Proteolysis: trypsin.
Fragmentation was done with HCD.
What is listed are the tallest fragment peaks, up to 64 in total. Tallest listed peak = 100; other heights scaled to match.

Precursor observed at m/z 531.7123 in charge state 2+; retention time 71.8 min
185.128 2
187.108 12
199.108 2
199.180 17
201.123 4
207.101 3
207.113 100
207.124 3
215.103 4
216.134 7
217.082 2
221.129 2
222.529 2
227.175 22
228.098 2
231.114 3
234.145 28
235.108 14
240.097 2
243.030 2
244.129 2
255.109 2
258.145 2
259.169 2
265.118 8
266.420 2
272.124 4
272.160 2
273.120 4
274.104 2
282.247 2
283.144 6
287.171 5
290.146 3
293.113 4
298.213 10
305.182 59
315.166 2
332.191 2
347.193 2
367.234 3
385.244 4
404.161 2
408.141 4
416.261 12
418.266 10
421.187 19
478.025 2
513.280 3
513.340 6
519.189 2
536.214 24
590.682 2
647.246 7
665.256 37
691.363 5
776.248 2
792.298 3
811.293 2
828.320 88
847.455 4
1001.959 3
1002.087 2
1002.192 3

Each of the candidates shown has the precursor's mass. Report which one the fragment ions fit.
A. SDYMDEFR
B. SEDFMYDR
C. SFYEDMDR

The answer is SFYEDMDR, option C. Matching b and y ions: 0 for A, 2 for B and 6 for C.

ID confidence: firm, 99%
Ion assignments: 290.146 y2+, 421.187 y3+, 536.214 y4+, 665.256 y5+, 828.320 y6+, 235.108 b2+, 273.120 y2-NH3+, 404.161 y3-NH3+, 519.189 y4-NH3+, 647.246 y5-H2O+, 811.293 y6-NH3+, 207.113 a2+, 265.118 internal-YE-CO, 293.113 internal-YE, 408.141 internal-YED